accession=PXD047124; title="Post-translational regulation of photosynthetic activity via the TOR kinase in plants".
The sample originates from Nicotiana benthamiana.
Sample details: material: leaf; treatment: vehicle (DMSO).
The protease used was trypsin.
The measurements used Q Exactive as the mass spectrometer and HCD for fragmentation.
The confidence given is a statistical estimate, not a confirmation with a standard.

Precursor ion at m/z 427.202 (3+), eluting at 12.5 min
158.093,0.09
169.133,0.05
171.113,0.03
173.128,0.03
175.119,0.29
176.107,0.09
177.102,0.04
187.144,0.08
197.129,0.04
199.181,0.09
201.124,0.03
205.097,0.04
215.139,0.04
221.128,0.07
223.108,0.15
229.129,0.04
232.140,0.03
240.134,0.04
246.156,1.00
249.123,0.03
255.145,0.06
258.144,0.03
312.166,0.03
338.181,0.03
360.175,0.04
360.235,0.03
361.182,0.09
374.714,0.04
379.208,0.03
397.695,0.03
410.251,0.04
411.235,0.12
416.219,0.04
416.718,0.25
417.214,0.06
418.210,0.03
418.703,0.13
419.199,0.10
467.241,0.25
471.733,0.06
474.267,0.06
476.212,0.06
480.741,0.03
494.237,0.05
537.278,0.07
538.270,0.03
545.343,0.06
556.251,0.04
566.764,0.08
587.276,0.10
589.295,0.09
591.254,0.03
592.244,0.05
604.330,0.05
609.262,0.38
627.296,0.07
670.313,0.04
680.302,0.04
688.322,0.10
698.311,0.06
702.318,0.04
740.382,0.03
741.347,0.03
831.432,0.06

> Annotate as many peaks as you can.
{"y1 +R": 175.119, "y4 +GLE": 474.267, "y5 +D": 589.295, "y8 +GGK": 831.432, "y8^2": 416.219, "y9^2 +E": 480.741, "y11^2 +GD": 566.764, "b2 +FG": 205.097, "y1-17": 158.093, "y9-18^2": 471.733, "a2": 177.102}

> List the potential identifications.
1. FGDEGGKDGLER [99%]

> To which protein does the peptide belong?
Uncharacterized protein LOC104232798 (LOC104232798, A0A1U7X3W6, Nicotiana sylvestris), residues 182 to 193; the same sequence is also encoded elsewhere (other genes: 2).